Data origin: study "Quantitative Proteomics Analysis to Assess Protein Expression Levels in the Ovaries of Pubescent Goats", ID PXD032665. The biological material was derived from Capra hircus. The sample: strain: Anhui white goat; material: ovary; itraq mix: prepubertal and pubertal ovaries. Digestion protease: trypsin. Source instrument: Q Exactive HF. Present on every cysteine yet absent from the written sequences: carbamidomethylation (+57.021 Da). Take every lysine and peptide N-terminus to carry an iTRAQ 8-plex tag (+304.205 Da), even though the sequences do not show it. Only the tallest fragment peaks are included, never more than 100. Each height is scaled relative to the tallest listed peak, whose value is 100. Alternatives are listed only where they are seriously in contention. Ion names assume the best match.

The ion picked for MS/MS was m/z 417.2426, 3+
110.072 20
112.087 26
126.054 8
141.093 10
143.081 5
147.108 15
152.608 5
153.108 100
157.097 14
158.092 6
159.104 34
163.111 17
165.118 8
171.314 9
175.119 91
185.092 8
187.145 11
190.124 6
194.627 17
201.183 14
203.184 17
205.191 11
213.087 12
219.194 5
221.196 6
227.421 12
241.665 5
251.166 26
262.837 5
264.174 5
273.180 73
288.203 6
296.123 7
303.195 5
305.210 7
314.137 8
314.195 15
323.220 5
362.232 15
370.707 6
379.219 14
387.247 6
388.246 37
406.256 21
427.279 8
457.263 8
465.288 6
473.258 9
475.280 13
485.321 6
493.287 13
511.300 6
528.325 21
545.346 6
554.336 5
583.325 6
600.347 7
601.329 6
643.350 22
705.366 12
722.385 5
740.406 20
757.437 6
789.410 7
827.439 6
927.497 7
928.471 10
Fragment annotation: 175.119 [y1 +R]; 545.346 [y4 +TLR]; 273.180 [y4^2]; 757.437 [y6 +PD]; 379.219 [y6^2]; 406.256 [b1 +T]; 493.287 [b2 +S]; 705.366 [b4 +PD]; 158.092 [y1-17]; 314.195 [y2-17]; 427.279 [y3-17]; 528.325 [y4-17]; 264.174 [y4-18^2]; 643.350 [y5-17]; 740.406 [y6-17]; 370.707 [y6-17^2]; 827.439 [y7-17]; 475.280 [b2-18]; 465.288 [a2]; 112.087 [R-17 immonium]; 305.210 [tag ion]
Sequences that fit:
1. TSPDTLRR - highly likely, 90%
Mods: only the fixed ones; Formula: C45[13C]7H92N17[15N]O17; Calculated mass: 1248.7093 Da; Share of listed intensity explained: 41%; Cleavages seen: 4 of 7; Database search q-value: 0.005; From protein: Serine/arginine-rich splicing factor 2 (SRSF2, A0A452EXY9); Order not shown by the fragments: P3-D4, T5-R7